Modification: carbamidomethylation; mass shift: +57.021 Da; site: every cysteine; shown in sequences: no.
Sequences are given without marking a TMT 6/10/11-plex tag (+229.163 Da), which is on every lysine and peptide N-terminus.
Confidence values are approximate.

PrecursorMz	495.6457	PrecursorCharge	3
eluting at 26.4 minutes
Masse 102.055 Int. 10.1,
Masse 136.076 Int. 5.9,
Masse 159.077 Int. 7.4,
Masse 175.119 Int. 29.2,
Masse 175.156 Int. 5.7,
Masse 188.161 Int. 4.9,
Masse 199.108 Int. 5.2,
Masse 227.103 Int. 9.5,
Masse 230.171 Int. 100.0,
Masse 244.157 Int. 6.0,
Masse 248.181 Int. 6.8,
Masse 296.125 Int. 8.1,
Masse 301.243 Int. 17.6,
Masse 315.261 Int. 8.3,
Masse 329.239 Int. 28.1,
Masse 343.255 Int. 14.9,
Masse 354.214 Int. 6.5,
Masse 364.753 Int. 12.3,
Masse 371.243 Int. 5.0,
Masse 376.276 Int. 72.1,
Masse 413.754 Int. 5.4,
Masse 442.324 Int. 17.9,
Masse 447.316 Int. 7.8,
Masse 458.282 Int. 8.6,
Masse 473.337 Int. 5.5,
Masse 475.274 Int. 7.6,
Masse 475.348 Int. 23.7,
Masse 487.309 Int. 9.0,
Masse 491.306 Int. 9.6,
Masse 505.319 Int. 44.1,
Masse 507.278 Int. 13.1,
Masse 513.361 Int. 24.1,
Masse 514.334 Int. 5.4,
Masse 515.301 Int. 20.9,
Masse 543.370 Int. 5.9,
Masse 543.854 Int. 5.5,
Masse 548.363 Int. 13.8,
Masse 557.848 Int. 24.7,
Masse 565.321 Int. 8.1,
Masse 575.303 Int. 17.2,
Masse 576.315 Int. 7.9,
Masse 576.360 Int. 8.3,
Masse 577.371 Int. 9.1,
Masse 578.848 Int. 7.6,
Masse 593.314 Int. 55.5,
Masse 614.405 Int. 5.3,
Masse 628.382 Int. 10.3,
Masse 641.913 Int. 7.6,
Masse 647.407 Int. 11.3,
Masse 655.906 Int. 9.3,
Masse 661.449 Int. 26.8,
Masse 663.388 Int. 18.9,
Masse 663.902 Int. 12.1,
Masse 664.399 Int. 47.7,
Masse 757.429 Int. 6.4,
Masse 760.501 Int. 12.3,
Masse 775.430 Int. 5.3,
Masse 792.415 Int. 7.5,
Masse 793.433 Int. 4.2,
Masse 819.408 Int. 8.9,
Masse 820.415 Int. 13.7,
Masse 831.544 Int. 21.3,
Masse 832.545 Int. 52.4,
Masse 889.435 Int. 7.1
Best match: VELGEKPVR [98%]
Mods: only the fixed ones
Molecular formula: C61[13C]8H119N15[15N]2O18
Bond coverage: 6 of 8
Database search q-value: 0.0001
Protein match: Extended synaptotagmin-1 (Esyt1, Q9Z1X1)
Residues: 176-184
Protein's organism: Rattus norvegicus
Observed mass: 1483.915 Da
Fragment assignments:
ion	m/z
imm E	102.055
y1	175.119
tag ion	230.171
a1	301.243
b1	329.239
y3-NH3	354.214
y4 2+	364.753
y3	371.243
b2	458.282
y7-H2O 2+	505.319
a3	543.370
b6 2+	557.848
y8 2+	578.848
b4	628.382
b8 2+	655.906
b5	757.429

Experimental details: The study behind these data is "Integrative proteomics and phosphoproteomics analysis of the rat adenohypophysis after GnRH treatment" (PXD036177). The material is from Rattus norvegicus. The sample: material: adenohypophysis; multiplexed conditions: negative control and GnRH (gonadorelin) treated. Proteolysis was carried out with trypsin. Instrument used: Q Exactive HF. Fragmentation used: HCD.